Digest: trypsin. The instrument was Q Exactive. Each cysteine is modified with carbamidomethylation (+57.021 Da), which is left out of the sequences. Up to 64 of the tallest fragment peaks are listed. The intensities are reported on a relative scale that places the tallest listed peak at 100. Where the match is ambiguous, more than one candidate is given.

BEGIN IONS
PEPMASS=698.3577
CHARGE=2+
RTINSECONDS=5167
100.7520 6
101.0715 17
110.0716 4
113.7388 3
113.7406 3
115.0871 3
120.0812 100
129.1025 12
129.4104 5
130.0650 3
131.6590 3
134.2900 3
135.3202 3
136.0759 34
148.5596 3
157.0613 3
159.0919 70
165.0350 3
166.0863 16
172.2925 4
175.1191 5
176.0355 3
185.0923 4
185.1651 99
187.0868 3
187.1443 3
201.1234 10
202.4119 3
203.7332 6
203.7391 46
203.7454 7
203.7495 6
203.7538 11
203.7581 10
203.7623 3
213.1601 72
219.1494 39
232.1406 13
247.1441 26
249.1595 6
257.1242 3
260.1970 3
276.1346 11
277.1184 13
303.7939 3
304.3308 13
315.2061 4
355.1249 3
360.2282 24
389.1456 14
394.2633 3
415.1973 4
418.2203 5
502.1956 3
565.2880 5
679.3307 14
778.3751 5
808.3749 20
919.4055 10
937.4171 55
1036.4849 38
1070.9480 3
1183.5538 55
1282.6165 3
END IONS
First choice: IVFVEENFWGR 99%
Intensity explained: 66%
Cleavages seen: 10 of 10
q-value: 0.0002
Order not shown by the fragments: none
Interpreted peaks: imm F = 120.0812, imm W = 159.0919, y(1) = 175.1191, a(2) = 185.1651, b(2) = 213.1601, VF-CO internal = 219.1494, y(2) = 232.1406, VF internal = 247.1441, b(3) = 360.2282, y(3) = 418.2203, y(4) = 565.2880, y(5) = 679.3307, y(6) = 808.3749, y(7)-H2O = 919.4055, y(7) = 937.4171, y(8) = 1036.4849, y(9) = 1183.5538, y(10) = 1282.6165